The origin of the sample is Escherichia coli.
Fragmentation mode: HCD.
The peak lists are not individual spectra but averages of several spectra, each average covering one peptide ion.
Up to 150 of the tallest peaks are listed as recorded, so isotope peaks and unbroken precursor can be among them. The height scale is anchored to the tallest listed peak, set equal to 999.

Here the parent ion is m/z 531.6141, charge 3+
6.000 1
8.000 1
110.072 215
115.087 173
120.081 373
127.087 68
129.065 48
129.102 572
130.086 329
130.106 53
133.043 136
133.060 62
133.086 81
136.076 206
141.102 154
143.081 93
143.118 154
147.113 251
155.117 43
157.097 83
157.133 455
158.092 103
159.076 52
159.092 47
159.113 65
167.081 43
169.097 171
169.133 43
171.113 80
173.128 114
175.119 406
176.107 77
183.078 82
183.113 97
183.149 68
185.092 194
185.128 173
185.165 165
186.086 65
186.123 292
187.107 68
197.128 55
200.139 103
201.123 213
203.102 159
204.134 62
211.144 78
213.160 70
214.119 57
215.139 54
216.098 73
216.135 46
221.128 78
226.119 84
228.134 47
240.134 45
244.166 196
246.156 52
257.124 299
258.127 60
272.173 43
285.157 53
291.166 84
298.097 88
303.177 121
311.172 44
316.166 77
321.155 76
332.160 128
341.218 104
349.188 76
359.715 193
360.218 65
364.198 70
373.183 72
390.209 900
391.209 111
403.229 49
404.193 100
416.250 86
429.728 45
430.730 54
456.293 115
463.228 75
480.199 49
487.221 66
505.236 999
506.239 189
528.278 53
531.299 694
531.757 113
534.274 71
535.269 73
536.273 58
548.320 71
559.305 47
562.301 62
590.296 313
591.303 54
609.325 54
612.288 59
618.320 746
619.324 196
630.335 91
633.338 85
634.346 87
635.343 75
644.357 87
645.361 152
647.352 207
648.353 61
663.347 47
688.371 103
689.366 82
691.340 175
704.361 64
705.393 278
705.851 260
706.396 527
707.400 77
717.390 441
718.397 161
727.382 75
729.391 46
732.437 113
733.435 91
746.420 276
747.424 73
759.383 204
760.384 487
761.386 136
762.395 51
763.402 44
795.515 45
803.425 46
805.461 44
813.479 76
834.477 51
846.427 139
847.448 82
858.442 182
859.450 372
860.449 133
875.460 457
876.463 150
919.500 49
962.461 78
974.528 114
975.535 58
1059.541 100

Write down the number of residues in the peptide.
Residues: 14.

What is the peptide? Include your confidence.
ALYK(+58.01)NVEVLDSGAR
Estimated confidence: confident

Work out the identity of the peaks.
y1+ 175.119 | y2+ 246.156 | y3+ 303.177 | y4+ 390.209 | y5+ 505.236 | y6+ 618.320 | y7+ 717.390 | y8+ 846.427 | y10+ 1059.541 | b2+ 185.128 | y1-NH3+ 158.092 | y4-NH3+ 373.183 | y5-H2O+ 487.221 | b6-H2O+ 729.391 | b7-H2O+ 858.442 | a2+ 157.133 | SGA internal 216.098 | imm Y 136.076 | y4+ 13C 391.209 | y5+ 13C 506.239 | y6+ 13C 619.324 | y7+ 13C 718.397

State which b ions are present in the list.
b2.

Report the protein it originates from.
Sulfate-binding protein (sbp, P0AG78), residues 180 to 193.